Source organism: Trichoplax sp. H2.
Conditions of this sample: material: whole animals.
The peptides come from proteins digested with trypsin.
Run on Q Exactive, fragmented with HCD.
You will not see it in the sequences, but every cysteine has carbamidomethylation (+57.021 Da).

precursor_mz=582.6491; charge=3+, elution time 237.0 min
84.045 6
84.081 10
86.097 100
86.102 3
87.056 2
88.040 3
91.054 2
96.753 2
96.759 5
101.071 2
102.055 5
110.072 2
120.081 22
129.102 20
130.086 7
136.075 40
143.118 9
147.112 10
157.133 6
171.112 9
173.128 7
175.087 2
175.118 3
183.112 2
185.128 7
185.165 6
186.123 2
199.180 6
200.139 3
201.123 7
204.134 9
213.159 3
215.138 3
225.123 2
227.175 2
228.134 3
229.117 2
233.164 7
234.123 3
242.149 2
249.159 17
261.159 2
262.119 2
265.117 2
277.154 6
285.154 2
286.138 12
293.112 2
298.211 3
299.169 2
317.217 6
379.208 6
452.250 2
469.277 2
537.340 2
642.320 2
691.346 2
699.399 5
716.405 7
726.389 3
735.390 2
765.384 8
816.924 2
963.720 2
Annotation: y1 +K 147.112, y2 +G 204.134, y3 +L 317.217, y7 699.399, y14++ 735.390, y15++ +Y 816.924, b2 +LY 277.154, y1-H2O 129.102, y1-NH3 130.086, y2-H2O 186.123, y14-H2O++ 726.389, a2 249.159, int GL-CO 143.118, int GL 171.112, int LD-CO 201.123, int LD 229.117, int YE-CO 265.117, int LDG 286.138, int YE 293.112, E-H2O immonium 84.045, K-NH3 immonium 84.081, L/I immonium 86.097, D immonium 88.040, E immonium 102.055, Y immonium 136.075
Potential peptides: {"LYELDGLKDGPIDLGK": "fairly high, 90%"}
Calculated monoisotopic mass: 1744.9247 Da
Precursor error: +0.4 ppm
Backbone bonds with an ion: 6 of 15
Protein match: Ubiquitin carboxyl-terminal hydrolase (TRIADDRAFT_50992, B3SA37)
Precursor neutral mass: 1744.925 Da
Order not fixed by the main ion series: E3-D9, G10-D13